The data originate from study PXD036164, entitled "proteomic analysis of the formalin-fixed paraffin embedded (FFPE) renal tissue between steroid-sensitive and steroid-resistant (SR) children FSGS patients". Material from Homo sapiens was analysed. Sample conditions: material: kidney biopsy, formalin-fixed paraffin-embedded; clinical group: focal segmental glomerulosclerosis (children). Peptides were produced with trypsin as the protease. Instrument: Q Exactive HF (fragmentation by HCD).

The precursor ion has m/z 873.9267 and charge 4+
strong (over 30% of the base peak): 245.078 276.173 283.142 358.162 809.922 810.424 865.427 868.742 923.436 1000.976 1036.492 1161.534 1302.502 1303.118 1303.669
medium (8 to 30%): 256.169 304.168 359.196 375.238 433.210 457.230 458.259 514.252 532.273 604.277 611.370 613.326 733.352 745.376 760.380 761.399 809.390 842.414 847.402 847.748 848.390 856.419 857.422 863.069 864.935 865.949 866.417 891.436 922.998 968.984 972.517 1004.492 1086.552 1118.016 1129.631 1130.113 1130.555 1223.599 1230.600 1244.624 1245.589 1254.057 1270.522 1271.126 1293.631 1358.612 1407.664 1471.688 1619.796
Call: DELVK[+27.9949]FEPGQSYAGVVQYSHSQM[+15.9949]QEHVSLR
Certainty: toss-up
Neutral mass: 3491.678 Da
Fragment assignments: y3 at 375.238, y5 at 611.370, y10 at 1230.600, y13(2+) at 809.390, y17(2+) at 1000.976, y18(2+) at 1036.492, y19(2+) at 1118.016, y20(2+) at 1161.534, y23(3+) at 868.742, b2 at 245.078, b3 at 358.162, b4 at 457.230, b5 at 613.326, b6 at 760.380, y17-64(2+) at 968.984, y22-17(2+) at 1245.589, y23-18(2+) at 1293.631, y24-17(2+) at 1358.612, b16-18(2+) at 865.427, int GVV at 256.169, int PGQ at 283.142, int K[+27.9949]FE at 433.210, int PGQSYA at 604.277